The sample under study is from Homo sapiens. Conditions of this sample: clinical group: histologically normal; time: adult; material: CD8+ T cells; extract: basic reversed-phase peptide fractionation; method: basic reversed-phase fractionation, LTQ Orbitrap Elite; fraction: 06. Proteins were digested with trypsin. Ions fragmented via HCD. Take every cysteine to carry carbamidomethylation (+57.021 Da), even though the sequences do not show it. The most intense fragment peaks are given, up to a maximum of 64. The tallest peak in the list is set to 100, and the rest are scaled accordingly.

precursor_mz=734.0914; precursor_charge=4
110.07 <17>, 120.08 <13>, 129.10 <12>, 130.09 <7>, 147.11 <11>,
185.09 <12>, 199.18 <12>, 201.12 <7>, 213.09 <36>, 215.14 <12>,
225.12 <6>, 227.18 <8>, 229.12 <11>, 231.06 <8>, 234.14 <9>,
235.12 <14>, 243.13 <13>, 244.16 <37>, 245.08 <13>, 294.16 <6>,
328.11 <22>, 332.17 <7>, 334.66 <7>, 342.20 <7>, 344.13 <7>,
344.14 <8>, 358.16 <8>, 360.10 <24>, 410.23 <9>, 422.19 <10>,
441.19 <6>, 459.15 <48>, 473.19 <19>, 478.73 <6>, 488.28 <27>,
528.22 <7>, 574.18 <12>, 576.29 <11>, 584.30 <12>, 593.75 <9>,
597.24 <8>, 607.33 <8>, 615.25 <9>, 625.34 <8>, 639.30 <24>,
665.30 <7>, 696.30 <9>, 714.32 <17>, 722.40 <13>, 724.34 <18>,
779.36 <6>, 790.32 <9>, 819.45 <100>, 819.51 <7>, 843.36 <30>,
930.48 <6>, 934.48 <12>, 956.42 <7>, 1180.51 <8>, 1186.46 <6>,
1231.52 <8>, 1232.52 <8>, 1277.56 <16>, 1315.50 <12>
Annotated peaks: 147.11 is y1 +K, 244.16 is y2 +P, 488.28 is y4 +PF, 625.34 is y5 +H, 722.40 is y6 +P, 819.45 is y7 +P, 410.23 is y7++, 934.48 is y8 +D, 639.30 is y11++ +PDM, 294.16 is b3 +VGH, 441.19 is b4 +M(ox), 528.22 is b5 +S, 615.25 is b6 +S, 714.32 is b7 +V, 843.36 is b8 +E, 422.19 is b8++, 478.73 is b9++ +L, 593.75 is b11++ +DD, 130.09 is y1-NH3, 597.24 is b6-H2O, 696.30 is b7-H2O, 129.10 is a2, 185.09 is int DP-CO, 199.18 is int LL-CO, 201.12 is int VE-CO, 213.09 is int DP, 215.14 is int EL-CO, 225.12 is int EL-H2O, 227.18 is int LL, 229.12 is int VE, 231.06 is int DD, 235.12 is int PH, 243.13 is int EL, 245.08 is int DE, 328.11 is int DPD, 332.17 is int PPH, 342.20 is int VEL, 344.13 is int PDM, 344.14 is int LDD, 358.16 is int ELD, 360.10 is int DDE, 459.15 is int DPDM, 473.19 is int ELDD, 576.29 is int PPHPF, 110.07 is imm(H), 120.08 is imm(F)
Peptide call: VGHM(ox)SSVELDDELLDPDMDPPHPFPK, confident, 99%
Modifications: oxidation on M4; Calculated monoisotopic mass: 2932.3259 Da; Mass error: +3.6 ppm; Matched intensity: 81%; Bonds covered: 16 of 25; Protein: H(+)/Cl(-) exchange transporter 7 (CLCN7, P51798); Residues: 56-81; Measured neutral mass: 2932.336 Da; Residues the ladder does not order: V1-H3, E12-D15, P16-M18, P23-F24